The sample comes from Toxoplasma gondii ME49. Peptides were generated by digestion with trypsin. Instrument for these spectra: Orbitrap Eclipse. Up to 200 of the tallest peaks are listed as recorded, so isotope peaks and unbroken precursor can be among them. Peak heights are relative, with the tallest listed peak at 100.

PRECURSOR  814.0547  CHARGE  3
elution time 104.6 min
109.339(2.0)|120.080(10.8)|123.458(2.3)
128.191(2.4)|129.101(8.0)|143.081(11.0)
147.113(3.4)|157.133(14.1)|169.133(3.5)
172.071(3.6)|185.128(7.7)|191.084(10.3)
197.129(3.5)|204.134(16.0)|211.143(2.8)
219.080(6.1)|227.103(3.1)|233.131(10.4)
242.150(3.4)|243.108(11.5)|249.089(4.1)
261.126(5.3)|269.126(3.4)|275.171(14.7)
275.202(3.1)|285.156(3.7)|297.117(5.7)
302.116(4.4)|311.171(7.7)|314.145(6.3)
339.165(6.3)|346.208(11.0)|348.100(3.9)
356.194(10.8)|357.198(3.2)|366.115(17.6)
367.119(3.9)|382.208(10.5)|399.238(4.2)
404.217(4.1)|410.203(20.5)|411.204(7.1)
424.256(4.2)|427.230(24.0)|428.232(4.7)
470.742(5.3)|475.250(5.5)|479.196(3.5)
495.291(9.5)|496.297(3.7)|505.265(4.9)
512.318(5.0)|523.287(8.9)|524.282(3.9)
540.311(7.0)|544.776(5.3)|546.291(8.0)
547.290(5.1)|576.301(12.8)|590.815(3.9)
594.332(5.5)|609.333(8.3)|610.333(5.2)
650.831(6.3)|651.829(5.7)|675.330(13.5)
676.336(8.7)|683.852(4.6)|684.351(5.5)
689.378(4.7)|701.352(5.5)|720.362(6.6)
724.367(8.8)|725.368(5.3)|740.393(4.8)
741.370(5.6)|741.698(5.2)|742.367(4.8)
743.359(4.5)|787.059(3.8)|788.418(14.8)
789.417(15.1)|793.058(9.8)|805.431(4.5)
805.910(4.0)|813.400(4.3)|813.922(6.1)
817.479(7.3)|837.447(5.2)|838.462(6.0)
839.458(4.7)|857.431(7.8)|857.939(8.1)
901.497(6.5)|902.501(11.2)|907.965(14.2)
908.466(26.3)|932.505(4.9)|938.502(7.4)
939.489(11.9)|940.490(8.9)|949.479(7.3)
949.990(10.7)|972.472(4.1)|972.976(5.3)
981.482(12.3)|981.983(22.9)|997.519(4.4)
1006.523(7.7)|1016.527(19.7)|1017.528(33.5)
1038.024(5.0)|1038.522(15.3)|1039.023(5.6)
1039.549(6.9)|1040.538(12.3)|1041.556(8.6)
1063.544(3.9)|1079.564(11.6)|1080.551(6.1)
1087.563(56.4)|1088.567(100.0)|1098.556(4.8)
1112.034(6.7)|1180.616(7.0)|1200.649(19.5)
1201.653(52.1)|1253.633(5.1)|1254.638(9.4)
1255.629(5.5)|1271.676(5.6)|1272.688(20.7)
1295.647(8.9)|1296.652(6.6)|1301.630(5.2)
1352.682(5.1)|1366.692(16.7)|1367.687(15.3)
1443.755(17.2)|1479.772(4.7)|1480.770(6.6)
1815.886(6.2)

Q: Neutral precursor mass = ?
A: The value is 2439.142 Da, the product of (m/z − 1.00728) and 3.

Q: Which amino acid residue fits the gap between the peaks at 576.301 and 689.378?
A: A gap of 113.077 fits leucine or isoleucine (L/I), residue mass 113.084.

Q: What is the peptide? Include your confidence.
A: SMM(+15.99)IM(+15.99)TSFIADTFDKIATEAGK (0.95)

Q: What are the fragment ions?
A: 147.113: y1 | 204.134: y2 | 275.171: y3 | 404.217: y4 | 505.265: y5 | 576.301: y6 | 689.378: y7 | 817.479: y8 | 932.505: y9 | 1079.564: y10 | 1180.616: y11 | 590.815: y11^2+ | 1295.647: y12 | 1366.692: y13 | 683.852: y13^2+ | 1479.772: y14 | 740.393: y14^2+ | 857.431: y16^2+ | 907.965: y17^2+ | 981.482: y18^2+ | 1038.024: y19^2+ | 219.080: b2 | 366.115: b3 | 479.196: b4 | 129.101: y1-H2O | 675.330: y13-NH3^2+ | 949.479: y18-CH4SO^2+ | 972.472: y18-H2O^2+ | 302.116: b3-CH4SO | 348.100: b3-H2O | 191.084: a2 | 120.080: immonium F | 367.119: b3 M+1 | 684.351: y13^2+ M+1 | 857.939: y16^2+ M+1 | 908.466: y17^2+ M+1 | 972.976: y18-H2O^2+ M+1 | 981.983: y18^2+ M+1 | 1296.652: y12 M+1 | 1367.687: y13 M+1 | 1480.770: y14 M+1
Likely also present: KC(+57.02)HSLIEAFVDVTTLDGYTLR (3+), giving 609.333: y5 | 724.367: y6 | 837.447: y7 | 938.502: y8 | 1039.549: y9 | 1253.633: y11